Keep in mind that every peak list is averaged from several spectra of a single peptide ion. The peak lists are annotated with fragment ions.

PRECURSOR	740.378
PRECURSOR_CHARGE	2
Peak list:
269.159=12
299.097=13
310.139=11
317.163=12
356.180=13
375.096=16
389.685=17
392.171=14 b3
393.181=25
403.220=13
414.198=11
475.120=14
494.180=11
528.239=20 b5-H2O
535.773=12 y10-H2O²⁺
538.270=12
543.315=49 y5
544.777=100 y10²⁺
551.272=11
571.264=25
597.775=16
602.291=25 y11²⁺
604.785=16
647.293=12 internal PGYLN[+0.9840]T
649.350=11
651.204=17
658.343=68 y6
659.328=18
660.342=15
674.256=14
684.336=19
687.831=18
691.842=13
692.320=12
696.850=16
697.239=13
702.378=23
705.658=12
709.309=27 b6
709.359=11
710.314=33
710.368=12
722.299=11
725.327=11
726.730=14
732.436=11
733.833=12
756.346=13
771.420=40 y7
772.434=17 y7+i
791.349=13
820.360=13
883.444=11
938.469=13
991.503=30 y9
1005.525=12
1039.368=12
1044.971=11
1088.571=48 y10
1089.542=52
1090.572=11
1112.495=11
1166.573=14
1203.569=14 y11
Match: IYDPGYLN[+0.9840]TAPVR
P(correct): 0.99
Molecular formula: C68H102N16O21
Bonds covered: 6 of 12

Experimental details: Origin (species): Zea mays. Fragment ions were generated by CID.